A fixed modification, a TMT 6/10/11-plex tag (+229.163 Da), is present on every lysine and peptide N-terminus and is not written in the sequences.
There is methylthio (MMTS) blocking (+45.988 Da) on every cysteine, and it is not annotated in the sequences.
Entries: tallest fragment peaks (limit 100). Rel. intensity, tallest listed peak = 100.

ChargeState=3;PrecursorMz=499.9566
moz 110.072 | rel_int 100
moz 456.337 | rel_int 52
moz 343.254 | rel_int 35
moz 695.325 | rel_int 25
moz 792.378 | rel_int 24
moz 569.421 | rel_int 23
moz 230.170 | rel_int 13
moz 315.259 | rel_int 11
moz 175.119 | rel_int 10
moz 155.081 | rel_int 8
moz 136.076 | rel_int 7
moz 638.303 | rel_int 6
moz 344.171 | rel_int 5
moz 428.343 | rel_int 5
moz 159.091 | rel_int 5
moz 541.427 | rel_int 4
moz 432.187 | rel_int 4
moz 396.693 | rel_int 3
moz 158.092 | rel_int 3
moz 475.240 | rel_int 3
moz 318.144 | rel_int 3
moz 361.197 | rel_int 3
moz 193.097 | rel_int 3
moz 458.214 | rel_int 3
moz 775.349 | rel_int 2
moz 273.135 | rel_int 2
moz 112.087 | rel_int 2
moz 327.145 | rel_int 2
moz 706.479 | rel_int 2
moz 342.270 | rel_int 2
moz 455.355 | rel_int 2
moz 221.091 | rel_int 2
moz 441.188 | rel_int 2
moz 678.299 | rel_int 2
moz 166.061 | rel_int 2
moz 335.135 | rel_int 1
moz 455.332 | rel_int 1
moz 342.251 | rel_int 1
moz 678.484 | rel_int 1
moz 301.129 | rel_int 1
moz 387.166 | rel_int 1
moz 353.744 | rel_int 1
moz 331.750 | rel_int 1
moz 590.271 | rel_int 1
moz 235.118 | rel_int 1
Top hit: IIIHPGYNWR (confident)
Modifications: only the fixed ones
Calculated mass: 1496.8455 Da
Precursor error: +1.6 ppm
Intensity explained: 96%
Bond coverage: 9 of 9
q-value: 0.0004
Protein match: Thrombin (thrombin, Q28731)
Taxon: Oryctolagus cuniculus
Neutral mass: 1496.848 Da
Fragment annotation:
y1: 175.119
y2: 361.197
y3: 475.240
y4: 638.303
y5: 695.325
y6: 792.378
y6++: 396.693
b1: 343.254
b2: 456.337
b3: 569.421
b4: 706.479
b4++: 353.744
y1-NH3: 158.092
y2-NH3: 344.171
y3-NH3: 458.214
y5-NH3: 678.299
y6-NH3: 775.349
a1: 315.259
a2: 428.343
a3: 541.427
a4: 678.484
int(PG): 155.081
int(GY-CO): 193.097
int(GY): 221.091
int(HP): 235.118
int(NW-CO): 273.135
int(NW): 301.129
int(PGY): 318.144
int(GYN): 335.135
int(PGYN): 432.187
Imm-H: 110.072
Imm-R-NH3: 112.087
Imm-Y: 136.076
Imm-W: 159.091
tag ion: 230.170

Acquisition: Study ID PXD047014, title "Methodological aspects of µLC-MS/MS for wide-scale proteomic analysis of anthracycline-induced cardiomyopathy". Sample organism: Oryctolagus cuniculus. Sample conditions: strain: New Zealand White; material: left ventricular myocardium; tmt channels: daunorubicin-treated and saline control, 3 animals each. Proteolysis: trypsin. Instrument: Q Exactive (fragmentation by HCD).